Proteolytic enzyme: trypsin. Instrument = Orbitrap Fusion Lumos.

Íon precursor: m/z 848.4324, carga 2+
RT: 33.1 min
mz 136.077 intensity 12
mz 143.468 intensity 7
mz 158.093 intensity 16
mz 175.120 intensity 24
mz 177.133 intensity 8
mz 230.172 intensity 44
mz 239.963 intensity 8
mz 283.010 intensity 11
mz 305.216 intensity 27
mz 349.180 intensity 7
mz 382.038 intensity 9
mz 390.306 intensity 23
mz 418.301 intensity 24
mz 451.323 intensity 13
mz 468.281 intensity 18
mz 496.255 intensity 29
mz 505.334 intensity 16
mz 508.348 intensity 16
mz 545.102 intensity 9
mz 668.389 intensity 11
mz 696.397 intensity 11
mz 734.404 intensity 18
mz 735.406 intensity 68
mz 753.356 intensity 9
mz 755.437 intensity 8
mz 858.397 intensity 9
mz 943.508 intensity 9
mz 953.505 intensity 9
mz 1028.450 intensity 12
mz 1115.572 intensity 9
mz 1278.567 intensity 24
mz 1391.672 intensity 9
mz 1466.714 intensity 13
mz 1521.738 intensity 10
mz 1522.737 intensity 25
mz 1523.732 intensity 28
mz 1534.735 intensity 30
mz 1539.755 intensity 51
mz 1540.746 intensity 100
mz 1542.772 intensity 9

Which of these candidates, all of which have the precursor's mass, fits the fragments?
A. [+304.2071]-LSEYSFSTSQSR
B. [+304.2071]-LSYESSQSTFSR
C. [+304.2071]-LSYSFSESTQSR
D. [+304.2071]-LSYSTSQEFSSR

Option D.

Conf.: very strong, 99%
Peak labels:
y4	496.255
tag ion	305.216
b1	418.301
y11	1278.567
y1	175.120
a1	390.306
b2	505.334
y1-NH3	158.093
imm Y	136.077
b3	668.389
b11	1521.738
y6	753.356
b6	943.508
b4	755.437
y3	349.180